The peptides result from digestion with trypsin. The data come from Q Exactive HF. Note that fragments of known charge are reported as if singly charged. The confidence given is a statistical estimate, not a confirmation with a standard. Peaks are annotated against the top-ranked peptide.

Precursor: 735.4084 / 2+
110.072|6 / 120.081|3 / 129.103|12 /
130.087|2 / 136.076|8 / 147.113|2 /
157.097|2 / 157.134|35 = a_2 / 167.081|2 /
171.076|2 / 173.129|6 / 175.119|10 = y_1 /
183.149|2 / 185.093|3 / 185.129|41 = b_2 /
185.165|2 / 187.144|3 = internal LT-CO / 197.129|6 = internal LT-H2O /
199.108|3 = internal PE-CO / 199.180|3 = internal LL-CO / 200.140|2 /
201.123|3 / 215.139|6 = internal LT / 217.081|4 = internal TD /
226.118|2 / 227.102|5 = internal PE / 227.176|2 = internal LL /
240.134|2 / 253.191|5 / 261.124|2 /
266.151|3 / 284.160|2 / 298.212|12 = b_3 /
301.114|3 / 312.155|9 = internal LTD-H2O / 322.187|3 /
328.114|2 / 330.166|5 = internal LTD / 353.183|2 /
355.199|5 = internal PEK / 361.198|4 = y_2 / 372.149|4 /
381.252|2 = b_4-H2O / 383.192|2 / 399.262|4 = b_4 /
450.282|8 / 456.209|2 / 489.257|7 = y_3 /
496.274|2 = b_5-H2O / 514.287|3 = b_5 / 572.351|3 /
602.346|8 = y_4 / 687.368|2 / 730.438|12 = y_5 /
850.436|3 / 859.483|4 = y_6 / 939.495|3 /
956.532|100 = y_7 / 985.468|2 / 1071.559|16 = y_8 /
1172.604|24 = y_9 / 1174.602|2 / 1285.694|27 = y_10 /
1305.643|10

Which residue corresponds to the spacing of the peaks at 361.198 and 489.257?
They sit 128.059 apart, and that matches glutamine (Q) (residue mass 128.059).

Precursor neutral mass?
1468.802 Da. Working: subtract the proton mass 1.00728 from the m/z, then multiply by 2.

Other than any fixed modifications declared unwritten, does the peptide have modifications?
The answer is no.

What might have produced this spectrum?
ALLTDPEKLQWR (confident)

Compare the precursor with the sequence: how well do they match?
Expected m/z 735.4092; deviation -1.1 ppm.

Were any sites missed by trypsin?
Uncut after K8; total 1.

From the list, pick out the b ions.
b2, b3, b4 and b5.

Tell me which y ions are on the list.
y1, y2, y3, y4, y5, y6, y7, y8, y9 and y10.